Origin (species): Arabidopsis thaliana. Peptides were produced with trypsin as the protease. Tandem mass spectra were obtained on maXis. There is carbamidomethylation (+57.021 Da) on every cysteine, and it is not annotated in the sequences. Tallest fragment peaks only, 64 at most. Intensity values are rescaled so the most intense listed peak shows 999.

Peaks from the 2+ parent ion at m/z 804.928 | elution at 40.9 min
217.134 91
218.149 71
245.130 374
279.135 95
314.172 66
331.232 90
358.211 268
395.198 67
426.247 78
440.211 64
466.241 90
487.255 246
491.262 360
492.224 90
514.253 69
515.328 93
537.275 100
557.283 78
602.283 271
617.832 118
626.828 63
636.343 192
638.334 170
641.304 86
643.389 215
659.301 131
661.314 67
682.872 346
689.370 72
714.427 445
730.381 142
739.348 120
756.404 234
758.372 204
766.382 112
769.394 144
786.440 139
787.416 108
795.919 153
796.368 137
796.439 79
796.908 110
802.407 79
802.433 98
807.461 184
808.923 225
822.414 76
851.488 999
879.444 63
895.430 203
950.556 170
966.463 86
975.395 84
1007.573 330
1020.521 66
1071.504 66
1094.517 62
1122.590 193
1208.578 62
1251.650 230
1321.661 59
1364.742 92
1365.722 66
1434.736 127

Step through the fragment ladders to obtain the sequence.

The precursor is at m/z 804.928, its charge is 2+, and its neutral mass is 1607.841 Da.

We read the y series from the C-terminus, starting from water plus a proton (19.018):
y? 515.328: +496.310 = an open gap
y? 643.389: +128.061 = Q
y? 714.427: +71.038 = A
y? 851.488: +137.061 = H
y? 950.556: +99.068 = V
y? 1007.573: +57.017 = G
y? 1122.590: +115.017 = D
y? 1251.650: +129.060 = E
y? 1364.742: +113.092 = L/I
Delta mass, final y ion to intact peptide (MH+): 244.11 = a gap, perhaps F + P, or L/I + M, or M(+15.99) + P

In the b series, reading runs from the N-terminus and begins at a proton (1.007):
b2 245.130: +244.123 = a gap, perhaps F + P, or L/I + M
b3 358.211: +113.081 = L/I
b4 487.255: +129.044 = E
b5 602.283: +115.028 = D
b6 659.301: +57.018 = G
b7 758.372: +99.071 = V
b8 895.430: +137.058 = H
b9 966.463: +71.033 = A
b10 1094.517: +128.054 = Q
b11 1208.578: +114.061 = N
b12 1321.661: +113.083 = L/I
b13 1434.736: +113.075 = L/I
Step from the last b ion to MH+ less water: 156.10 = R

Combined: (244.123 Da)LEDGVHAQNLLR. These steps give only the mass of each gap. Any L could be I.

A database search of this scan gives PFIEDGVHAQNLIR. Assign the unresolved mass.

Gap 244.123 -> PF (244.121)
Its calculated mass is 1607.842 Da, and the precursor gives 1607.841.

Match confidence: 99%
Peaks accounted for: 515.328 -> y4; 643.389 -> y5; 714.427 -> y6; 851.488 -> y7; 426.247 -> y7²⁺; 950.556 -> y8; 1007.573 -> y9; 1122.590 -> y10; 1251.650 -> y11; 1364.742 -> y12; 682.872 -> y12²⁺; 756.404 -> y13²⁺; 245.130 -> b2; 358.211 -> b3; 487.255 -> b4; 602.283 -> b5; 659.301 -> b6; 758.372 -> b7; 895.430 -> b8; 966.463 -> b9; 1094.517 -> b10; 1208.578 -> b11; 1321.661 -> b12; 1434.736 -> b13; 641.304 -> b6-H2O; 217.134 -> a2; 730.381 -> a7; 795.919 -> prec-H2O²⁺